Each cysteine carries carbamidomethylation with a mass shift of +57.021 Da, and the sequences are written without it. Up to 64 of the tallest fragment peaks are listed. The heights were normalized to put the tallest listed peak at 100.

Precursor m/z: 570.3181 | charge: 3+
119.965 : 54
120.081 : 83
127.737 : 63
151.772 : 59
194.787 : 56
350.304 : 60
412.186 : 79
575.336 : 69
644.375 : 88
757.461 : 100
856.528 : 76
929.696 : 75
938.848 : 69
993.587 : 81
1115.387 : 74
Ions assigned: 644.375 (y6); 757.461 (y7); 856.528 (y8); 993.587 (y9)
Proposed sequence: SSTAQAAVHVIAGLLDR
How sure: 0.90
Modifications: none
Elemental formula: C73H125N23O24
Error: +3.3 ppm
Share of listed intensity explained: 32%
Observed mass: 1707.932 Da

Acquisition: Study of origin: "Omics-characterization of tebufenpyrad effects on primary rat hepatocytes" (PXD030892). organism=Rattus norvegicus. Sample details: treatment: vehicle (DMSO); dose: 0 µM (1% DMSO); time: 24 h. The digest was prepared with trypsin. The instrument in this experiment was Q Exactive.